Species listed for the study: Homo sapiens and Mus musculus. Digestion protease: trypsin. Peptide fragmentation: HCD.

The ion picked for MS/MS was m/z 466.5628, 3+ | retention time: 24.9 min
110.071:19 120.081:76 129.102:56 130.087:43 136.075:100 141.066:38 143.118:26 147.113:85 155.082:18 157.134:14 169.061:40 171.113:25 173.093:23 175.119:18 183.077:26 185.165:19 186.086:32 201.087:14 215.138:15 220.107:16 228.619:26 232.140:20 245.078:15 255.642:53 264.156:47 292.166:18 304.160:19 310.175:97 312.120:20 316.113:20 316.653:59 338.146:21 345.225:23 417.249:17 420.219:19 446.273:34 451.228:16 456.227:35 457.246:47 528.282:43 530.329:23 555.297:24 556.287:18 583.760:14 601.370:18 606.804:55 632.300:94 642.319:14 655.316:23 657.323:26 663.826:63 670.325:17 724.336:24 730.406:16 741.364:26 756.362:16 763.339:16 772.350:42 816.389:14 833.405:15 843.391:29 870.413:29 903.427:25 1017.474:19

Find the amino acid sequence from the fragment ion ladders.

In neutral form, the 3+ precursor at m/z 466.5628 has a mass of 1396.667 Da.

y ladder as read from the C-terminus, with water plus a proton (19.018) as the base:
y1 147.113: +128.095 = K
y2 310.175: +163.062 = Y
y3 457.246: +147.071 = F
y4 528.282: +71.036 = A
y5 657.323: +129.041 = E
y6 772.350: +115.027 = D
y7 843.391: +71.041 = A
MH+ exceeds the last y ion by 554.28, corresponding to a gap, not read here

b series, reading in from the N-terminus, initial value a proton (1.007):
b2 186.086: +185.079 = tentatively A + N, or G + Q, order unknown
b4 456.227: +270.141 = tentatively N + R, order unknown
b5 555.297: +99.070 = V
b(n) 741.364: +186.067 = tentatively W, or A + D, or E + G, order unknown
b(n) 870.413: +129.049 = E

These singly charged ions give only part of the sequence: <gap 185.079><gap 270.141>VADEAFYK.

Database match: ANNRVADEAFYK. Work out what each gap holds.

The gap of 185.079 is AN, calculated 185.080.
The gap of 270.141 is NR, calculated 270.144.
Whole peptide: calculated 1396.674 Da, measured 1396.667.

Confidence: almost certain
Fragment annotation:
120.081 Imm-F
129.102 y1-H2O
130.087 y1-NH3
136.075 Imm-Y
143.118 internal-VA-CO
147.113 y1
169.061 b2-NH3
171.113 internal-VA
173.093 internal-EA-CO
183.077 internal-EA-H2O
186.086 b2
201.087 internal-EA
220.107 b4-NH3 2+
228.619 b4 2+
245.078 internal-DE
292.166 y2-H2O
310.175 y2
316.113 internal-ADE
456.227 b4
457.246 y3
528.282 y4
555.297 b5
606.804 y10 2+
655.316 y11-NH3 2+
657.323 y5
663.826 y11 2+
724.336 b7-NH3
741.364 b7
772.350 y6
843.391 y7
870.413 b8